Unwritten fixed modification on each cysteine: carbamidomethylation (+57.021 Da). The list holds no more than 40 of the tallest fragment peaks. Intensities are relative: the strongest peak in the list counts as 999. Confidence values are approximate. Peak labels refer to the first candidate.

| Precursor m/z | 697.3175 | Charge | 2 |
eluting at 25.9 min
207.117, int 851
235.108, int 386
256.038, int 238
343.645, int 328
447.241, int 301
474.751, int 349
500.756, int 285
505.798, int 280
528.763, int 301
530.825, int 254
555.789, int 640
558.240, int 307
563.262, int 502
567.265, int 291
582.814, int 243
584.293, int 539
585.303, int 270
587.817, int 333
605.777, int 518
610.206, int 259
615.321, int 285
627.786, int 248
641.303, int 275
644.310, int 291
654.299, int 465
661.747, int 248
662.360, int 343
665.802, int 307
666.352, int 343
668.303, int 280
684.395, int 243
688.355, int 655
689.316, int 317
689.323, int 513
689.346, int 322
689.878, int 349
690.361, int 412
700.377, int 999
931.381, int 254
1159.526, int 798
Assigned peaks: b(2) 235.108; y(3) 447.241; b(9)-H2O(2+) 558.240; y(4)-NH3 567.265; y(4) 584.293; y(9) 1159.526
Shortlist: {"SFANNEFHWNK": "90%"}
Modified residues: none | Theoretical neutral mass: 1392.6211 Da | Share of listed intensity explained: 17% | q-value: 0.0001 | Measured neutral mass: 1392.620 Da | Order not shown by the fragments: S1-F2, A3-F7, W9-K11

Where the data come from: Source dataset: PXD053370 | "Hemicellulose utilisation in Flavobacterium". The sample was taken from Flavobacterium sp. F52. Sample conditions: strain: DSM2064 (UW101); material: whole cells; medium: minimal A medium with glucose. The sample was digested using trypsin. Acquisition was done on Orbitrap Fusion.